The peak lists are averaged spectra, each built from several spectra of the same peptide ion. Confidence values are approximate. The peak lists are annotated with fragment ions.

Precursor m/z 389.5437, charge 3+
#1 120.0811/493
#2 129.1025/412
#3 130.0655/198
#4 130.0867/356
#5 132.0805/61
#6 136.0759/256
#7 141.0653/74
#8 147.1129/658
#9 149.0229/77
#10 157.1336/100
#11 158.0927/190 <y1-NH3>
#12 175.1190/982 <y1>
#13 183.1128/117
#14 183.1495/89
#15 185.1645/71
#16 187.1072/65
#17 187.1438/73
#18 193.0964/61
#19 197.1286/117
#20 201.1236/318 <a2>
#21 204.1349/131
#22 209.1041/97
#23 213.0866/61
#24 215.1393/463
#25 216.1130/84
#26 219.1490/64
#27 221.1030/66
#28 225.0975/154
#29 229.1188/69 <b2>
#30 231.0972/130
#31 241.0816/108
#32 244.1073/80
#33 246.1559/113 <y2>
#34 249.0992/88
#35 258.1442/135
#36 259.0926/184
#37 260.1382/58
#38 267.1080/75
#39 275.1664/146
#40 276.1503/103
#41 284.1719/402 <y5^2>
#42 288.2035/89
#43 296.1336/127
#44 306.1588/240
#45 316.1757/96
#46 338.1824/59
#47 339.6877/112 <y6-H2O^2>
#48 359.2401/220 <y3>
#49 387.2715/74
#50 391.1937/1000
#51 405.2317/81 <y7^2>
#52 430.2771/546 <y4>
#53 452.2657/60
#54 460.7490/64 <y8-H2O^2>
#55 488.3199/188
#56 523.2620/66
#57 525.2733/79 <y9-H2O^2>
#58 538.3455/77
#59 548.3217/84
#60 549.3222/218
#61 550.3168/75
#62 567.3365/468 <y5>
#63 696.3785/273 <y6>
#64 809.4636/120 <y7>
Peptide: VEELEHALAR (prob. 99%)
Mods: none | Monoisotopic mass: 1165.6091 Da | Intensity explained: 34% | Backbone bonds with an ion: 8 of 9

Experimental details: Source organism: Escherichia coli. Fragmentation by HCD.